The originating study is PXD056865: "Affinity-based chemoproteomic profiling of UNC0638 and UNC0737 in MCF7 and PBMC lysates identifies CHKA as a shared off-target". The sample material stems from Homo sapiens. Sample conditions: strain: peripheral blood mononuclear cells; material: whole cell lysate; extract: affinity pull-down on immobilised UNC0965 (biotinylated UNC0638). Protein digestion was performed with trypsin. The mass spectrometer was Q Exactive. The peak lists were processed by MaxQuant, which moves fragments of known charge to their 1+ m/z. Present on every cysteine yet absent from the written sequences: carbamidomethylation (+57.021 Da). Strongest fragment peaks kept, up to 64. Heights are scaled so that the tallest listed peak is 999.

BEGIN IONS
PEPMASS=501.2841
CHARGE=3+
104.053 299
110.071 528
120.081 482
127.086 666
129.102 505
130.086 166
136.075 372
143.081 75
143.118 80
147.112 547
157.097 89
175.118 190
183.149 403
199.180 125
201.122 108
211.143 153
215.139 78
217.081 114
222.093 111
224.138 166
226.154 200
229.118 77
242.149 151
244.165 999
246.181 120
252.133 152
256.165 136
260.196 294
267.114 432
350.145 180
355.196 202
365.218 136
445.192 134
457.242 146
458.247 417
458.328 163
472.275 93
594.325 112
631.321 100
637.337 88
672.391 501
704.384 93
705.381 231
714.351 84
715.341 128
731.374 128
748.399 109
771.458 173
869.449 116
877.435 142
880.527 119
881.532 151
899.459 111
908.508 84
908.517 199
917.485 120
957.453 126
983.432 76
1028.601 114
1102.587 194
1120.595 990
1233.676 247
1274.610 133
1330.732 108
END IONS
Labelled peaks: immonium H (110.071); y1-H2O+ (129.102); y1-NH3+ (130.086); y1+ (147.112); int(PL-CO) (183.149); int(SI) (201.122); int(PL) (211.143); y2-H2O+ (226.154); int(VE) (229.118); y2+ (244.165); b2-NH3+ (252.133); int(PDH) (350.145); y3-H2O+ (355.196); b3-NH3+ (365.218); y4+ (472.275); b5+ (594.325); y6+ (672.391); b6-NH3+ (714.351); b6+ (731.374); y7+ (771.458); y8+ (908.517); b8+ (917.485); y10-H2O+ (1102.587); y10+ (1120.595); y11+ (1233.676); y12+ (1330.732)
Rank 1: [Carbamyl]-KPLPDHVSIVEPK [likely, 65%]; or K[Carbamyl]PLPDHVSIVEPK [unlikely, 20%]
Same sequence; the site is what is uncertain.
Protein: Small ribosomal subunit protein uS3 (RPS3, P23396)
Observed mass: 1500.830 Da